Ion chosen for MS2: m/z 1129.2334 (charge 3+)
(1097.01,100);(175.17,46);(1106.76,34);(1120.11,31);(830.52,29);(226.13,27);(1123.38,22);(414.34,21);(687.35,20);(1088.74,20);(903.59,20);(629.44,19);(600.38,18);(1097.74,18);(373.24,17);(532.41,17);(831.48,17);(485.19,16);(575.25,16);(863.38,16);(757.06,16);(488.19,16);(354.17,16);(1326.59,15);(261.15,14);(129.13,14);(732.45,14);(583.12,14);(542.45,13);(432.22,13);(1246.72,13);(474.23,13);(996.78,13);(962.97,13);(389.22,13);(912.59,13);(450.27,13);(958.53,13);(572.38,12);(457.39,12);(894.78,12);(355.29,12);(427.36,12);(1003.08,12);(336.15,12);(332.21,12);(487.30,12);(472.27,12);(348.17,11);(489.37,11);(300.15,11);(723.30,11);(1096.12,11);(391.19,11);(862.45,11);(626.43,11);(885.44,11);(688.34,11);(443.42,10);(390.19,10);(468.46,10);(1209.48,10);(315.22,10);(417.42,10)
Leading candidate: KPQFVSPGQMGNIVDKFHEGGNDKVILC(+57.02)DR (0.90)
Elemental formula: C147H233N43O45S2
Precursor error: +2.3 ppm
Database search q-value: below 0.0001
Residues the ladder does not order: K1-P2, F4-V5, P7-Q9, M10-K16, F17-E19, G20-D23, K24-L27, C28-D29
Fragment assignments:
- 175.17: y1
- 830.52: y14(2+)
- 226.13: b2
- 1123.38: prec-18(3+)
- 687.35: b6
- 903.59: y7
- 600.38: b5
- 485.19: b9(2+)
- 354.17: b3
- 1246.72: y11
- 450.27: y3
- 572.38: a5
- 885.44: y15-18(2+) or y7-18
- 688.34: b6+i

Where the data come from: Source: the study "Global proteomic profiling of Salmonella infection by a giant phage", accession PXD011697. The biological material was derived from Salmonella phage SPN3US. Recorded for this sample: material: cells; medium: M9CA medium with glucose. Proteolysis: trypsin. Instrument | Orbitrap Fusion Lumos. Fragments were measured at unit resolution, so match them within 0.5 m/z.